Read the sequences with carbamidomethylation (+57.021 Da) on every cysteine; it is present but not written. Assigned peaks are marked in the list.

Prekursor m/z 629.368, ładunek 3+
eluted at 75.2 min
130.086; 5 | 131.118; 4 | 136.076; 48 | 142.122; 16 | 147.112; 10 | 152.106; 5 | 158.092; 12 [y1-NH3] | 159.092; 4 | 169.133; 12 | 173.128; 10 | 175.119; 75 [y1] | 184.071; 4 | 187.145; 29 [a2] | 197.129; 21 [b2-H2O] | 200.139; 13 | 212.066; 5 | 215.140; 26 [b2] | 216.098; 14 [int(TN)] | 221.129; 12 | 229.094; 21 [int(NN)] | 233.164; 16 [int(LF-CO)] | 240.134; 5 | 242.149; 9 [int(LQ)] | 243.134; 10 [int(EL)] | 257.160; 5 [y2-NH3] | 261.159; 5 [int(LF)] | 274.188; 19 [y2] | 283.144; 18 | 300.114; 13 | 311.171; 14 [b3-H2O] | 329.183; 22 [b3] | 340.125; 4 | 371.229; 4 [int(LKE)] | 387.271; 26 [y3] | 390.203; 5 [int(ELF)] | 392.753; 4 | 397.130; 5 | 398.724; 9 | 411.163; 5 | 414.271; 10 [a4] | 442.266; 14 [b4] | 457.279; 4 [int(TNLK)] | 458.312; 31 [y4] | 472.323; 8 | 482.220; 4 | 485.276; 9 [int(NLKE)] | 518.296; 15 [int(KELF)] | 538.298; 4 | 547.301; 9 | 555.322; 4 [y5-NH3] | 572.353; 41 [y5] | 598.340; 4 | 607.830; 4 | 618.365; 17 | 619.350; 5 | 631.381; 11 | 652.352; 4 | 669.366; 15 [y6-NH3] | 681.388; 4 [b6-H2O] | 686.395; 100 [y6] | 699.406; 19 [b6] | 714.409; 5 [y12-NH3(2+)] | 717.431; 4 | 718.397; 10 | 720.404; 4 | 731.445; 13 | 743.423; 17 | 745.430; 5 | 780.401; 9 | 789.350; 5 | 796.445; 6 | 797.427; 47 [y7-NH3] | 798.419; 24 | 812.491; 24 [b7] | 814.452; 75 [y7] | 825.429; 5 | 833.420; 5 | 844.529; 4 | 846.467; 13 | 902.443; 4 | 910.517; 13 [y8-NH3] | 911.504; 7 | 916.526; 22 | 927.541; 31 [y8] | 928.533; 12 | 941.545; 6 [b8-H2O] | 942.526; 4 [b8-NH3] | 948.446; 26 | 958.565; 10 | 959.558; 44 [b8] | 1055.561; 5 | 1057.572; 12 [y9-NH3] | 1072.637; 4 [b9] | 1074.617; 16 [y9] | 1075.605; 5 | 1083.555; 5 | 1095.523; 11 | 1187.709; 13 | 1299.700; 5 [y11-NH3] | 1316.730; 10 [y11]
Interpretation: LTNLKELFLQNNALVR - confident, 99%
Theoretical neutral mass: 1885.0785 Da
Intensity explained: 63%
Species: Dreissena polymorpha

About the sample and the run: The sample analysed here came from Dreissena polymorpha. The enzyme used for digestion was trypsin. Acquisition was done on Q Exactive HF.